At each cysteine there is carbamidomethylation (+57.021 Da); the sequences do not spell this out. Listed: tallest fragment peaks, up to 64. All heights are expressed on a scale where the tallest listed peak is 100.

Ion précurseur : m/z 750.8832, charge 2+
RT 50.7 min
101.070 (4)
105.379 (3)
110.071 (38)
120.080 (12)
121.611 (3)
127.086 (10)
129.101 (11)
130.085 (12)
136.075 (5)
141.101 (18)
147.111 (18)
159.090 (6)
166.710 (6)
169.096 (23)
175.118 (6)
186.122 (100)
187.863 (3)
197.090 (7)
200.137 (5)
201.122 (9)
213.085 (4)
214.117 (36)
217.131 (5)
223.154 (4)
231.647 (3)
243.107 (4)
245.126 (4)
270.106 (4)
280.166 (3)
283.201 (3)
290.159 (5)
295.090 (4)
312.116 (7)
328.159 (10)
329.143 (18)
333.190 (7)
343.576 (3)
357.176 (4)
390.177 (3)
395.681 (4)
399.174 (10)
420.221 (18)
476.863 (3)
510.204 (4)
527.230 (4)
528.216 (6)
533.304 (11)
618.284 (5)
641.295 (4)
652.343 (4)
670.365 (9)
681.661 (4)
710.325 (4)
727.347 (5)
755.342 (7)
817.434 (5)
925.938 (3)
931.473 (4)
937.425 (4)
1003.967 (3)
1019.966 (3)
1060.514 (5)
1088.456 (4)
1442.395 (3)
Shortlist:
#1 NVNIQ[Deamidated]NFHISWK (50%)
#2 NVN[Deamidated]IQNFHISWK (45%)
These differ only in where the modification sits.
Source protein: Alpha-actinin-1 (ACTN1, P12814)
Peak annotations (best match):
y1+: 147.111
y2+: 333.190
y3+: 420.221
y4+: 533.304
y5+: 670.365
y6+: 817.434
y7+: 931.473
y8+: 1060.514
b2+: 214.117
b3+: 328.159
y1-H2O+: 129.101
y1-NH3+: 130.085
b2-NH3+: 197.090
a2+: 186.122
IS internal: 201.122
NIQ[Deamidated] internal: 357.176
NFH internal: 399.174
Q[Deamidated]NFH internal: 528.216
imm(H): 110.071
imm(F): 120.080
imm(W): 159.090

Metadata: The origin of the sample is Homo sapiens. The sample: clinical group: histologically normal; time: adult; material: platelets; extract: basic reversed-phase peptide fractionation; method: basic reversed-phase fractionation, LTQ Orbitrap Velos; fraction: 17. Enzymatic digestion was performed using trypsin. Fragmentation by HCD.